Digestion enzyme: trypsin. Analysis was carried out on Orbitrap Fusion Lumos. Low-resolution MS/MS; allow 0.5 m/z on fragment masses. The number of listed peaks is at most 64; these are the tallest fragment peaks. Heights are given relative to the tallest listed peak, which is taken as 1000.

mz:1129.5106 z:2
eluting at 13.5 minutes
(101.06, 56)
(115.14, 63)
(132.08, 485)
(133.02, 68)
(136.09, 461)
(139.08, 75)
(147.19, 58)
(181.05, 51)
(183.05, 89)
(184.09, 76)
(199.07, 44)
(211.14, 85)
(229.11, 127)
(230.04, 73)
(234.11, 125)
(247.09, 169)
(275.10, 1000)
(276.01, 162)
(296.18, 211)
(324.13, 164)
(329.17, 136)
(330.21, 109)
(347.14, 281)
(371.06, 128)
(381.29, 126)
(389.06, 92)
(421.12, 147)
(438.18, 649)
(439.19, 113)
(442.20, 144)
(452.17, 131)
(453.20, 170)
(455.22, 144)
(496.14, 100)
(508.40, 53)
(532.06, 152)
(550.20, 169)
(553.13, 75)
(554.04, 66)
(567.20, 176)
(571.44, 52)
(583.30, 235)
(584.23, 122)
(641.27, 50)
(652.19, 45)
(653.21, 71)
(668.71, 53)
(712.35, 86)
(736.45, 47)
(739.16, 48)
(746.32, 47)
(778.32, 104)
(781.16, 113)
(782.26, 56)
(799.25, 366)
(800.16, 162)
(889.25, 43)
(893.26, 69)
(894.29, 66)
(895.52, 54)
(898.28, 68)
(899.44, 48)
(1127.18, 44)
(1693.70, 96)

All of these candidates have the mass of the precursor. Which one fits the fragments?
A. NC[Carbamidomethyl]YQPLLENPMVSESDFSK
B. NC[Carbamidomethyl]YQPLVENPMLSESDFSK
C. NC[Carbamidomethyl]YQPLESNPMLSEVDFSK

Choice A (NC[Carbamidomethyl]YQPLLENPMVSESDFSK). Compare the matched b and y ions: 11 for A, 9 for B and 6 for C.

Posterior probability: 0.99
Annotation: 147.19 [y1 +K]; 234.11 [y2 +S]; 381.29 [y3 +F]; 496.14 [y4 +D]; 583.30 [y5 +S]; 712.35 [y6 +E]; 799.25 [y7 +S]; 275.10 [b2 +NC[Carbamidomethyl]]; 438.18 [b3 +Y]; 421.12 [b3-NH3]; 247.09 [a2]; 136.09 [imm Y]; 439.19 [b3 iso1]; 584.23 [y5 iso1]; 800.16 [y7 iso1]